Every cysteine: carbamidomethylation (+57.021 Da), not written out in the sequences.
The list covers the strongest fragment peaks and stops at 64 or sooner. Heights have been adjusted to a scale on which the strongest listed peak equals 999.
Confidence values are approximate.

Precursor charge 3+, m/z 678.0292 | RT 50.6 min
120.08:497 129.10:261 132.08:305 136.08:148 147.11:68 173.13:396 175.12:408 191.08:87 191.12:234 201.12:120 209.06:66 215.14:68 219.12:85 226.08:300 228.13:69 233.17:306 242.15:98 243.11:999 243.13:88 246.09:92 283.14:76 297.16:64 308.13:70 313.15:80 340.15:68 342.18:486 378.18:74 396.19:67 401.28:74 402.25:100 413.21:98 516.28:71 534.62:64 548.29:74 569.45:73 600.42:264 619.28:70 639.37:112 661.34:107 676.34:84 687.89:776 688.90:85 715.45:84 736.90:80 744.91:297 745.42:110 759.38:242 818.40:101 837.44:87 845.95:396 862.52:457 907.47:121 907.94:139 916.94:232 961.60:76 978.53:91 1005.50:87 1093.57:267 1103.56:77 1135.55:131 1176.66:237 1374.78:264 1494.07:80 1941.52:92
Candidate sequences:
  NQVAMNPTNTVFDAKRLI (secure, 99%)
Modified residues: none
Molecular formula: C88H146N26O27S
Mass error: +4.2 ppm
Organism: Homo sapiens
Measured neutral mass: 2031.066 Da
Fragment matches: imm. F 120.08 | internal TV-CO 173.13 | internal TV 201.12 | b2-NH3 226.08 | b2 243.11 | internal MN 246.09 | internal NPT 313.15 | b3 342.18 | b4-NH3 396.19 | y3 401.28 | b4 413.21 | y5 600.42 | y11++ 639.37 | y12++ 687.89 | y6 715.45 | y13++ 744.91 | y15-NH3++ 837.44 | y15++ 845.95 | y7 862.52 | y8 961.60 | y10 1176.66 | y12 1374.78

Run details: The analysed material came from Homo sapiens. Spectra were acquired by HCD fragmentation.